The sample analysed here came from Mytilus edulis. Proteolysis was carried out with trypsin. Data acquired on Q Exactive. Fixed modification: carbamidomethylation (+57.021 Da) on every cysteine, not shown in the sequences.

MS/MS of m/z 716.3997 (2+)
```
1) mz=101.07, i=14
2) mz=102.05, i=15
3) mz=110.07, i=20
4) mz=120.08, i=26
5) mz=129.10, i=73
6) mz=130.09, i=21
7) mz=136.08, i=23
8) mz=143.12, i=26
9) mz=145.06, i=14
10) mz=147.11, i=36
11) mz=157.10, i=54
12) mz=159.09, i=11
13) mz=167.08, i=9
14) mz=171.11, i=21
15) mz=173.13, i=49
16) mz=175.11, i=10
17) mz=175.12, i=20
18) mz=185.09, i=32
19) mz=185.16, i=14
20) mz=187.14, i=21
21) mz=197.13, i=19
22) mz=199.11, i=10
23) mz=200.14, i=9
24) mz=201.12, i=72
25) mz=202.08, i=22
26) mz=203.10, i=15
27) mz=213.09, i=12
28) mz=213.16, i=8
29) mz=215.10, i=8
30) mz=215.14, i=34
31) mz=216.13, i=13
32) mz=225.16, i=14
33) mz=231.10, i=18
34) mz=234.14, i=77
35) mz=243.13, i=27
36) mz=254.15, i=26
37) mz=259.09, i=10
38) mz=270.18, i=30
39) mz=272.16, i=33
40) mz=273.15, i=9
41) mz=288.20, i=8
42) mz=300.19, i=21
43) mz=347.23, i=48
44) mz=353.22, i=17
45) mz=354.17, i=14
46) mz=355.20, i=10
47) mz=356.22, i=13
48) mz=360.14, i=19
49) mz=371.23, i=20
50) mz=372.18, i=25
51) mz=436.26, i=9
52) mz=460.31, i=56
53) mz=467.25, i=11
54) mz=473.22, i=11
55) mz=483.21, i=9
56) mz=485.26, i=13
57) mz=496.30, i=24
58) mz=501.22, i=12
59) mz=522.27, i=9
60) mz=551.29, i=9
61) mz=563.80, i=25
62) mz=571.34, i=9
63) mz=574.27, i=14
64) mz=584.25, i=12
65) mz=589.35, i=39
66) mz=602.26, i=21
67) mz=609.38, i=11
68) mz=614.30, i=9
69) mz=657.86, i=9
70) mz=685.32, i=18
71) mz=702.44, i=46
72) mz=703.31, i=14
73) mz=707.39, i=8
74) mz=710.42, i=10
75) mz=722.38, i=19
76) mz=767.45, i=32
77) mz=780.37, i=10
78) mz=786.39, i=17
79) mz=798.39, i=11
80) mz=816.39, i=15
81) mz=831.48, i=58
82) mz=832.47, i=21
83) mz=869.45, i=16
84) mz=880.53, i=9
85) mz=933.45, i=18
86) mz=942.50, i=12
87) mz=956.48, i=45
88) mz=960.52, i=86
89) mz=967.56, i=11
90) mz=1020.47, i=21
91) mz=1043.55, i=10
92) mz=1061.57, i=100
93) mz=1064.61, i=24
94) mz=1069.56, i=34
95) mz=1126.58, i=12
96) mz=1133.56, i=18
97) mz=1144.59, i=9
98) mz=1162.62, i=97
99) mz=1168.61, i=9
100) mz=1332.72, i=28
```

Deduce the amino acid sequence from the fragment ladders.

Taking the precursor at m/z 716.3997 with its charge of 2+, we get a neutral mass of 1430.785 Da.

Series: y; read from: C-terminus; start: water plus a proton (19.018):
y1 147.11: +128.09 = K
y2 234.14: +87.03 = S
y3 347.23: +113.09 = L/I
y4 460.31: +113.08 = L/I
y5 589.35: +129.04 = E
y6 702.44: +113.09 = L/I
y7 831.48: +129.04 = E
y8 960.52: +129.04 = E
y9 1061.57: +101.05 = T
y10 1162.62: +101.05 = T
y12 1332.72: +170.10 = a gap consistent with A + V, or G + L/I
Beyond the last y ion, up to the whole peptide (MH+): 99.07 = V

The b ladder begins at 1.007 (a proton) and is read from the N-terminus:
b? 157.10: +156.09 = a gap consistent with R, or G + V
b? 270.18: +113.08 = L/I
b? 371.23: +101.05 = T

b 157.10 plus y 1332.72 differs from the neutral mass plus two protons by 57.02 = G

Matched to VGLTTEELELLSK, 1430.787 Da calc. The masses do not tell L from I, so that choice is not read from the ladders.

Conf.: secure
Annotation:
ion	m/z
y1	147.11
y2	234.14
y3	347.23
y4	460.31
y5	589.35
y6	702.44
y7	831.48
y8	960.52
y9	1061.57
y10	1162.62
y12	1332.72
b2	157.10
b3	270.18
b4	371.23
y1-17	130.09
y2-18	216.13
y5-18	571.34
y9-18	1043.55
y12-18^2	657.86
b4-18	353.22
a2	129.10
parent-18^2	707.39
int. GL-28	143.12
int. GL	171.11
int. LS-28	173.13
int. TT-28	175.11
int. TT-18	185.09
int. LT-28	187.14
int. LT-18	197.13
int. LS	201.12
int. TT	203.10
int. TE-18	213.09
int. LT	215.14
int. TE	231.10
int. EL	243.13
int. GLT-18	254.15
int. EE	259.09
int. GLT	272.16
int. EEL-18	354.17
int. LEL	356.22
int. TEE	360.14
int. EEL	372.18
int. TEEL	473.22
int. ELEL	485.26
int. EELE	501.22
imm(E)	102.05